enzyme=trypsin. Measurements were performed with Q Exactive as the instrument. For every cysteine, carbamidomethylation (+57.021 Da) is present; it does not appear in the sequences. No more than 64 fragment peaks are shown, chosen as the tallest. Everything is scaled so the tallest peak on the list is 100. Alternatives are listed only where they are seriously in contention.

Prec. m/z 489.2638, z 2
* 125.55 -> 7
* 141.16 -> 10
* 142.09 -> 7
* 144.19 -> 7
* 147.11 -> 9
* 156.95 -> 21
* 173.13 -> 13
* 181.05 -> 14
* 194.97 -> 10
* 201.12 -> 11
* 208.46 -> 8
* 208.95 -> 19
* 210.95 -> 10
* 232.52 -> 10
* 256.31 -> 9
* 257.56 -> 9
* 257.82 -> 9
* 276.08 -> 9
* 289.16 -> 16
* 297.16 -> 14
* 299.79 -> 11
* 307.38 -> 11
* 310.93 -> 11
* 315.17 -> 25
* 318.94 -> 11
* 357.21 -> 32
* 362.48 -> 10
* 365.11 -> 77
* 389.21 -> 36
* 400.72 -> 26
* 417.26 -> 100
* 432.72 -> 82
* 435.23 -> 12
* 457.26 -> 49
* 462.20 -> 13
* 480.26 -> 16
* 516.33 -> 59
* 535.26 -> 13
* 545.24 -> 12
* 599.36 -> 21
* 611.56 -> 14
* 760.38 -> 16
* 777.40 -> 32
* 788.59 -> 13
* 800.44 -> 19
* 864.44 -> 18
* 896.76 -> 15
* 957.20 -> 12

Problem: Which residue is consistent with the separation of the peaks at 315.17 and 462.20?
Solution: The distance between the peaks is 147.03, which fits the residue mass of methionine (M) with oxidation, 147.04.

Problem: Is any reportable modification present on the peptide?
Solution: Yes, specifically oxidation on M4.

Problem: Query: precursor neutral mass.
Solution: With 1.00728 as the proton mass, (m/z − 1.00728) × 2 = 976.513 Da.

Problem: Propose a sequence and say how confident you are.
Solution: LSNM(+15.99)VGGRK, 99%

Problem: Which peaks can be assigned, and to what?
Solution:
y4	417.26
y8++	432.72
y5	516.33
precursor-CH4SO++	457.26
y7++	389.21
y7-CH4SO++	357.21
y7	777.40
y8-CH4SO++	400.72
b3	315.17
y6-CH4SO	599.36
y8-CH4SO	800.44
y8	864.44
precursor-H2O++	480.26
y7-NH3	760.38
b3-H2O	297.16
a2	173.13
b4	462.20
b2	201.12
y1	147.11

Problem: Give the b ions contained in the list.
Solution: b2, b3 and b4.

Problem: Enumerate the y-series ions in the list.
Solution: y1, y4, y5, y7 and y8.

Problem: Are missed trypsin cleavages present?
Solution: The number of missed sites is 1: after R8.